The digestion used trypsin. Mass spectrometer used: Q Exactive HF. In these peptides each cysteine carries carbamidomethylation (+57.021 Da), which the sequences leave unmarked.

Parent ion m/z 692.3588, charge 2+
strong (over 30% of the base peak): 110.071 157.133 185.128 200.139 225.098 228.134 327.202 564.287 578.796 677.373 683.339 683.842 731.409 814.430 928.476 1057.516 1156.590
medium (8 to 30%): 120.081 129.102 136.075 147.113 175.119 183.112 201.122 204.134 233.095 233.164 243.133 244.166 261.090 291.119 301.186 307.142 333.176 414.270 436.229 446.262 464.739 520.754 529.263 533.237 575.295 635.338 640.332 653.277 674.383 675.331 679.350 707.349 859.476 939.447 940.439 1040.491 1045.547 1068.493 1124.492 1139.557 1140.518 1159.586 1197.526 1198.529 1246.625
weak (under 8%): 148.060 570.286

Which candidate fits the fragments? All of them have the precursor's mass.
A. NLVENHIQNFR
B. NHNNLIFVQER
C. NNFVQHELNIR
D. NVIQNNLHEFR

NLVENHIQNFR, listed as A.

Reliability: 99%
Matched peaks:
- a2, 200.139
- H immonium, 110.071
- b2, 228.134
- y8, 1057.516
- precursor-NH3^2+, 683.842
- y4, 564.287
- y5, 677.373
- y9, 1156.590
- y7, 928.476
- b3, 327.202
- y9^2+, 578.796
- y6, 814.430
- y3, 436.229
- y1, 175.119
- y8-NH3, 1040.491
- y8^2+, 529.263
- b6, 707.349
- y7^2+, 464.739
- y9-NH3, 1139.557
- F immonium, 120.081
- y10^2+, 635.338
- y8-NH3^2+, 520.754
- a6, 679.350
- b5, 570.286